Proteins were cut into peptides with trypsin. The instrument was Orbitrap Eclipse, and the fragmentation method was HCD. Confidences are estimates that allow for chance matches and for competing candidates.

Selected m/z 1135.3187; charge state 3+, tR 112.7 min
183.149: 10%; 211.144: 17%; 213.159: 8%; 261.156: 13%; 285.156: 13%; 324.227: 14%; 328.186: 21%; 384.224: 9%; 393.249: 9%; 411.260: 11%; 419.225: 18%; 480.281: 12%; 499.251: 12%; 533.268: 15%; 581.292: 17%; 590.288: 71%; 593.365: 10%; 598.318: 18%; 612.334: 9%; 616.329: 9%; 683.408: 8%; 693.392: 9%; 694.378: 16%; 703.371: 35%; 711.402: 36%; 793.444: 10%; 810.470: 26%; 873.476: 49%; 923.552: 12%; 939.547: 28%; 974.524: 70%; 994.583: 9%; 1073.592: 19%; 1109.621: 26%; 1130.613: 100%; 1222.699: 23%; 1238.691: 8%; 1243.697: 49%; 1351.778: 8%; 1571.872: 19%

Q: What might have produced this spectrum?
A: {"LVDVNGLVLADIPILSSITNLLGVTGLIGNSANK": "high"}

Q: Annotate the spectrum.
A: y2 +NK 261.156, y4 +SA 419.225, y5 +N 533.268, y6 +G 590.288, y7 +I 703.371, y9 +GL 873.476, y10 +T 974.524, y11 +V 1073.592, y12 +G 1130.613, y13 +L 1243.697, y16 +TNL 1571.872, b2 +LV 213.159, b3 +D 328.186, b6 +VNG 598.318, b7 +L 711.402, b8 +V 810.470, b9 +L 923.552, b10 +A 994.583, b11 +D 1109.621, b12 +I 1222.699, b6-NH3 581.292, b7-H2O 693.392, b7-NH3 694.378, b8-NH3 793.444, a7 683.408, internal IP-CO 183.149, internal IP 211.144, internal NGL 285.156, internal IPI 324.227, internal VNGL 384.224, internal PILS 411.260

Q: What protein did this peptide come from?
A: Uncharacterized protein (Dmel\CG15570, Q9W4M4), residues 1096 to 1129.

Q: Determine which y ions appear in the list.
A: y2, y4, y5, y6, y7, y9, y10, y11, y12, y13 and y16.

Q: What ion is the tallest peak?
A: The peak at m/z 1130.613 comes from y12, that is, the last 12 residues (GVTGLIGNSANK), charge 1+.